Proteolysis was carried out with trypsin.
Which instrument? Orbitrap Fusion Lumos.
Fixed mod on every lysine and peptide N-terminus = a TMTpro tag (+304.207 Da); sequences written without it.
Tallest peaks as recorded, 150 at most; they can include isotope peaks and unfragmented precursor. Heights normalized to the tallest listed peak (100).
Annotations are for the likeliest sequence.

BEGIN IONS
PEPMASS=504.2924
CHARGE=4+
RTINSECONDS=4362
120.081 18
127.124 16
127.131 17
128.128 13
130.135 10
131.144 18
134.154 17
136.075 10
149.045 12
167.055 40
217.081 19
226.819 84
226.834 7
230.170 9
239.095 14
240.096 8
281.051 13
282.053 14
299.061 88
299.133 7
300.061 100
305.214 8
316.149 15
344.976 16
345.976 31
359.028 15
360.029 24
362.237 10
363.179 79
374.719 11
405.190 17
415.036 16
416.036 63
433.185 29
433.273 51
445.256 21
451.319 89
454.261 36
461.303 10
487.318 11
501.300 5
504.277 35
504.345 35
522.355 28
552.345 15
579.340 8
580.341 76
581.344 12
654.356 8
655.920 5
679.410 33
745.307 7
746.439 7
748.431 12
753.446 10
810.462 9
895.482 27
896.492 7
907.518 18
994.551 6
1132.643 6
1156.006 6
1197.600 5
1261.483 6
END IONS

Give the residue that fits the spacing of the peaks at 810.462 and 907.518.
For a gap of 97.056, the match is proline (P), with residue mass 97.053.

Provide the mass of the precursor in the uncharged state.
The neutral mass is 2013.140 Da, from (m/z − 1.00728) × 4.

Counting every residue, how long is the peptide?
The peptide has 15 residues.

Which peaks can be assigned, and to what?
mz,ion
451.319,y1
522.355,y2
753.446,y5
810.462,y6
907.518,y7
454.261,y7²⁺
362.237,b1
433.273,b2
580.341,b3
679.410,b4
895.482,b6
994.551,b7
504.345,y2-H2O
445.256,y7-H2O²⁺
748.431,b5-H2O
552.345,a3
299.133,int PGSG
316.149,int VSE
120.081,Imm-F
305.214,cleaved tag
127.124,reporter ion
127.131,reporter ion
128.128,reporter ion
130.135,reporter ion
131.144,reporter ion
134.154,reporter ion
581.344,b3 isotope
896.492,b6 isotope

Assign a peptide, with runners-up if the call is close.
GAFVSEVLPGSGSAK
Estimated probability: 99%

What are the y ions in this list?
y1, y2, y5, y6 and y7.

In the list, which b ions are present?
b1, b2, b3, b4, b6 and b7.

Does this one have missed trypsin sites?
No, none.